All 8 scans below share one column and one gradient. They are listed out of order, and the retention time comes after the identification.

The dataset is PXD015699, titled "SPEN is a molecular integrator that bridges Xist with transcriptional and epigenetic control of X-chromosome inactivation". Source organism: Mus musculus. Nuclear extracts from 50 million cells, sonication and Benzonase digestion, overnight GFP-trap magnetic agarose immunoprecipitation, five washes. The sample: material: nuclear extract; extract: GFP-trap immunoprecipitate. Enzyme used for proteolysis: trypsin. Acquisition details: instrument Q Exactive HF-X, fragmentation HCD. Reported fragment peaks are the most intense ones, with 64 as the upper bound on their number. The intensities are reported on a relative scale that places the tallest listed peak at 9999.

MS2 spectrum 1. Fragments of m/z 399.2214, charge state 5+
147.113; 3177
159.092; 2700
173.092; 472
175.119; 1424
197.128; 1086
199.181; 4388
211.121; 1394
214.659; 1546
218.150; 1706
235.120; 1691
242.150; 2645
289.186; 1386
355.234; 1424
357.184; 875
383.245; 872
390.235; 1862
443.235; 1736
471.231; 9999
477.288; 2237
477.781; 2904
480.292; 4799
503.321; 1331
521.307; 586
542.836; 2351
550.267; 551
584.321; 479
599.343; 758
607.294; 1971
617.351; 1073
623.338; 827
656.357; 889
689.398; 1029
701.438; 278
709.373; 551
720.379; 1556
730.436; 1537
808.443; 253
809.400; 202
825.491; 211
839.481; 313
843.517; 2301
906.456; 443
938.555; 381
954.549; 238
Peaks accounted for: y(1) at 147.113, W immonium at 159.092, b(2)-NH3 at 211.121, y(2) at 218.150, y(3) at 289.186, y(4) at 390.235, a(4) at 443.235, b(4) at 471.231, y(5) at 503.321, internal-PTDRH at 607.294, y(11)^2 at 656.357, y(6) at 689.398, internal-PTDRHI at 720.379
Best match: ARENIPTDRHIWITAAK
Confidence in the match: very strong
Probable second peptide in the scan: ILQLLHPHVK [z=3] - b(3) at 355.234, y(4) at 480.292, y(5) at 617.351, y(6) at 730.436, y(7) at 843.517
RT (min): 36.7

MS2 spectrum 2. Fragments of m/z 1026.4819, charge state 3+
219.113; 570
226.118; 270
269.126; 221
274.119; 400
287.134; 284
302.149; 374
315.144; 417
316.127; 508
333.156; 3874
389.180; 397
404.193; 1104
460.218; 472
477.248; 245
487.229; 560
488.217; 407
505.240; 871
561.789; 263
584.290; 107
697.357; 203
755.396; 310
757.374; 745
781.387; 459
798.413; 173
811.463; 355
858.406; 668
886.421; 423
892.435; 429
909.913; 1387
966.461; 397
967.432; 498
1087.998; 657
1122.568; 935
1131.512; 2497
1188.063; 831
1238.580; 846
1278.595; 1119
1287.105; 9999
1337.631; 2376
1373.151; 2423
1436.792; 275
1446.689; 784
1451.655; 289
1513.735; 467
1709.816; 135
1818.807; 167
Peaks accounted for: internal-AF at 219.113, internal-QP at 226.118, b(3)-H2O at 315.144, b(3)-NH3 at 316.127, b(3) at 333.156, b(4) at 404.193, a(5) at 477.248, b(5)-H2O at 487.229, b(5)-NH3 at 488.217, b(5) at 505.240, y(10)^2 at 561.789, b(6)-H2O at 584.290, y(13)^2 at 757.374, y(7) at 781.387, b(8)-H2O at 798.413, b(9)-NH3 at 886.421, y(16)^2 at 909.913, y(9) at 966.461, y(17)^2 at 967.432, y(19)^2 at 1087.998, y(10) at 1122.568, y(20)^2 at 1131.512, y(21)^2 at 1188.063, y(22)^2 at 1238.580, y(23)-NH3^2 at 1278.595, y(23)^2 at 1287.105, y(24)^2 at 1337.631, y(25)^2 at 1373.151, y(26)^2 at 1446.689, y(13) at 1513.735, y(16) at 1818.807
Best match: NAFATPTISLQDSCDYLDRGQPTSSFSR
Confidence in the match: very strong
RT (min): 76.1

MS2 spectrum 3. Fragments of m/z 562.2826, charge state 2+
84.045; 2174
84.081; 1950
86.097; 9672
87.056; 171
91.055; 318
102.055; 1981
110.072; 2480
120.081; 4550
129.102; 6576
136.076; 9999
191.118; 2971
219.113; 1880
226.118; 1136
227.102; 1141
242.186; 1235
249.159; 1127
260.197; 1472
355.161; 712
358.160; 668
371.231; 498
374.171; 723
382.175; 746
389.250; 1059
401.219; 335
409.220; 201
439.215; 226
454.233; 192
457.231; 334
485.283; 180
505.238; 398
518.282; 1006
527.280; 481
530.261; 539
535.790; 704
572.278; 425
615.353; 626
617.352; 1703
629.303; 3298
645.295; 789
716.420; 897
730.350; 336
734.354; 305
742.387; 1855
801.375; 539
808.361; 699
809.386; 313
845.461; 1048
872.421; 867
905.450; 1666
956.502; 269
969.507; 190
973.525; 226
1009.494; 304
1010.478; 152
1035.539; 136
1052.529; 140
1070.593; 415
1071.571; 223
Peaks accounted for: L/I immonium at 86.097, F immonium at 120.081, Y immonium at 136.076, a(2) at 191.118, b(2) at 219.113, b(3) at 382.175, y(3) at 409.220, y(4) at 572.278, y(5) at 629.303, y(6) at 742.387, y(7) at 905.450, y(8) at 1052.529
Best match: AFYLGYFSR
Confidence in the match: very strong
RT (min): 69.2

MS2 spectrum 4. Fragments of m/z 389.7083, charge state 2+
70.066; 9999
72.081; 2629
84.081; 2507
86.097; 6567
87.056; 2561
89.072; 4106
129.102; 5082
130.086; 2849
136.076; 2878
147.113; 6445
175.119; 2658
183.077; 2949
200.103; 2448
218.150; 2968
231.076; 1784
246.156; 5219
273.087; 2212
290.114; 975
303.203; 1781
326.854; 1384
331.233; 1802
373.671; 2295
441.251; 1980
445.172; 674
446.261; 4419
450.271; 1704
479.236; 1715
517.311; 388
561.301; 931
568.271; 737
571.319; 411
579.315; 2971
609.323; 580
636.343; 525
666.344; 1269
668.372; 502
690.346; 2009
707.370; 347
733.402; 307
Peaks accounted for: V immonium at 72.081, K-NH3 immonium at 84.081, y(1)-H2O at 129.102, y(1)-NH3 at 130.086, y(1) at 147.113, b(2)-NH3 at 183.077, b(2) at 200.103, y(3) at 303.203, y(4) at 450.271, y(5)-H2O at 561.301, y(5) at 579.315, y(6)-NH3 at 690.346, y(6) at 707.370
Best match: AQEFGVK
Confidence in the match: very strong
RT (min): 26.3

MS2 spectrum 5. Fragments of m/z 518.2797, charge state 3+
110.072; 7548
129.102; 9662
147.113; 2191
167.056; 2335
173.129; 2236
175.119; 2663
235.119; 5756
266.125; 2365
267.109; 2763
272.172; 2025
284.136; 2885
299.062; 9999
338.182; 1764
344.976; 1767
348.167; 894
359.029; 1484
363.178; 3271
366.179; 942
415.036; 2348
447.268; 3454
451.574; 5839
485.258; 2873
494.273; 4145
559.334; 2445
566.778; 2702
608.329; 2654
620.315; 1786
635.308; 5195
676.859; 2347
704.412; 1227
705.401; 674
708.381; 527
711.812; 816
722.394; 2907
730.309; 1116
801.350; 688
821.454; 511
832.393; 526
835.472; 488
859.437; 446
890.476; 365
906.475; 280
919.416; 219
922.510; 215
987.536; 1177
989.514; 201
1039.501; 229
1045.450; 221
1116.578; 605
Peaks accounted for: H immonium at 110.072, y(1)-H2O at 129.102, y(1) at 147.113, a(2) at 173.129, b(3) at 338.182, internal-HVE-H2O at 348.167, internal-HVE at 366.179, y(4) at 447.268, y(11)^3 at 451.574, y(12)^3 at 485.258, y(8)^2 at 494.273, y(10)^2 at 608.329, y(11)^2 at 676.859, y(6) at 704.412, y(7) at 890.476, y(8) at 987.536, y(9) at 1116.578
Best match: VTHVEPWEKGSRK
Confidence in the match: very strong
RT (min): 21.3

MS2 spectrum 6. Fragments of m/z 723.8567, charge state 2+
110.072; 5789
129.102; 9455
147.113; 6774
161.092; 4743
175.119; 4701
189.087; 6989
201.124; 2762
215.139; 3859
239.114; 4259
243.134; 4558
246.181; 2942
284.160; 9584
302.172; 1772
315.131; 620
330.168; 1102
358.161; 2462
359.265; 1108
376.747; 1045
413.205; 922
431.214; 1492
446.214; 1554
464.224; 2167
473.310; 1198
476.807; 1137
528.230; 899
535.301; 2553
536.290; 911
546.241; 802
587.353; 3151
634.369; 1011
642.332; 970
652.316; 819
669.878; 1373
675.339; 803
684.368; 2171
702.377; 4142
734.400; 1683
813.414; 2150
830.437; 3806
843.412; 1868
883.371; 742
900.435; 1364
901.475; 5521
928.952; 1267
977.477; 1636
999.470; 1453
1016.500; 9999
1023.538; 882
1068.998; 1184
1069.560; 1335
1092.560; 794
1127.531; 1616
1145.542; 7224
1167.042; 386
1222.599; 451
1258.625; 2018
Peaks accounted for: y(1)-H2O at 129.102, y(1) at 147.113, a(2) at 161.092, b(2) at 189.087, internal-SL at 201.124, internal-LE-CO at 215.139, internal-LE at 243.134, y(2) at 246.181, b(3)-H2O at 284.160, b(3) at 302.172, internal-DAQ at 315.131, internal-SLE at 330.168, internal-LED at 358.161, y(3) at 359.265, b(4)-H2O at 413.205, b(4) at 431.214, y(4) at 473.310, b(5)-H2O at 528.230, b(5) at 546.241, y(5) at 587.353, y(6)-H2O at 684.368, y(6) at 702.377, y(7)-NH3 at 813.414, y(7) at 830.437, y(8) at 901.475, y(9)-NH3 at 999.470, y(9) at 1016.500, y(10)-H2O at 1127.531, y(10) at 1145.542, y(11) at 1258.625
Best match: TSLEDAQDNNLVK
Confidence in the match: very strong
RT (min): 42.2

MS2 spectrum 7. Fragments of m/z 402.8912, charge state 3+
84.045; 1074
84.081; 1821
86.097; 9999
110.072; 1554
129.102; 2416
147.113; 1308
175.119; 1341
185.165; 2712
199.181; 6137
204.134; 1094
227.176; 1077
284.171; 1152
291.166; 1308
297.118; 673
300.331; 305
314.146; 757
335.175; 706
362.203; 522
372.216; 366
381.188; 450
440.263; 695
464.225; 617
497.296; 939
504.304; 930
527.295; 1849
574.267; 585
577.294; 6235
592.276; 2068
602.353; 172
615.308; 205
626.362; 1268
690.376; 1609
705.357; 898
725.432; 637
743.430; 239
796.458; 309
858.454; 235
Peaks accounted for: Q-NH3 immonium at 84.045, K-NH3 immonium at 84.081, H immonium at 110.072, y(1)-H2O at 129.102, y(1) at 147.113, y(2) at 284.171, b(3)-NH3 at 297.118, b(3) at 314.146, y(4) at 440.263, b(5)-H2O at 464.225, y(5) at 527.295, y(6) at 626.362, y(7) at 725.432, y(8) at 796.458
Best match: QGQPAVVSGVHK
Confidence in the match: very strong
Probable second peptide in the scan: LLGSAASGK [z=2] - y(2) at 204.134, b(2) at 227.176, y(3) at 291.166, y(4) at 362.203, y(7) at 577.294, y(8) at 690.376
RT (min): 23.8

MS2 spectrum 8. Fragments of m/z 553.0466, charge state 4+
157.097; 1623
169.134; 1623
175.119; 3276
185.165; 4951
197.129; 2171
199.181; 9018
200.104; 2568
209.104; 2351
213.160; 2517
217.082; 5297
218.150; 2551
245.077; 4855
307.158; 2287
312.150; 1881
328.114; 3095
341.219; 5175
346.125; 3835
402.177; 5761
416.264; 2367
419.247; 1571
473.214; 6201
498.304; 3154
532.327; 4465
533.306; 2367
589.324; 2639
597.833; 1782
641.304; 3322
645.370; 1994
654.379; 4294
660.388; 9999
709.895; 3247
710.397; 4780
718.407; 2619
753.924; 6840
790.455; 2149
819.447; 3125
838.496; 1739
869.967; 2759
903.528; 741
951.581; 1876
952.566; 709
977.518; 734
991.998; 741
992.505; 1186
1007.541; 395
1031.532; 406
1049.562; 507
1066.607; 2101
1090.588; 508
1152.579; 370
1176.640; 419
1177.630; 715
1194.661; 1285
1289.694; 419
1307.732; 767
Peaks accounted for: a(2) at 199.181, y(2) at 218.150, internal-DET-H2O at 328.114, internal-DET at 346.125, y(10)-NH3^2 at 589.324, y(10)^2 at 597.833, y(11)-H2O^2 at 645.370, y(11)^2 at 654.379, y(12)-NH3^2 at 709.895, y(6) at 710.397, y(12)^2 at 718.407, y(13)^2 at 753.924, y(14)^2 at 819.447, y(7) at 838.496, y(15)^2 at 869.967, y(8) at 951.581, y(17)^2 at 991.998, y(17)^2+i at 992.505, y(9)-NH3 at 1049.562, y(9) at 1066.607, y(10)-H2O at 1176.640, y(10)-NH3 at 1177.630, y(10) at 1194.661, y(11) at 1307.732
Best match: IIDETMAQLQDLKNQHLAK
Confidence in the match: very strong
RT (min): 56.3